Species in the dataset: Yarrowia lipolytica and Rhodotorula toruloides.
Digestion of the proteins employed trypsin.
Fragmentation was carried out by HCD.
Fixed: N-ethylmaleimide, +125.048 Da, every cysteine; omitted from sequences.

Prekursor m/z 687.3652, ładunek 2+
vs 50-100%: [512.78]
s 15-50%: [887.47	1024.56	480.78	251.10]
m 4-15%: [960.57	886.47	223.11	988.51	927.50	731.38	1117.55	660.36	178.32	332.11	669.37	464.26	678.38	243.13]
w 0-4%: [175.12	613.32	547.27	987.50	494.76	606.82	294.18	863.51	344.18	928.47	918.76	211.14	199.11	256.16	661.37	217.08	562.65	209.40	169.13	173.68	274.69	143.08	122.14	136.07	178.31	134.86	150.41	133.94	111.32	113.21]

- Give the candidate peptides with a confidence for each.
  1) SYVPPVAIGAPM[Oxidation]R (99%)

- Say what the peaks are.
  - y(1), 175.12
- y(5), 547.27
- y(6), 660.36
- y(7), 731.38
- y(9), 927.50
- y(9)²⁺, 464.26
- y(10), 1024.56
- y(10)²⁺, 512.78
- b(2), 251.10
- y(9)-CH4SO, 863.51
- y(10)-CH4SO, 960.57
- y(10)-CH4SO²⁺, 480.78
- a(2), 223.11
- int VPP, 294.18
- Y immonium, 136.07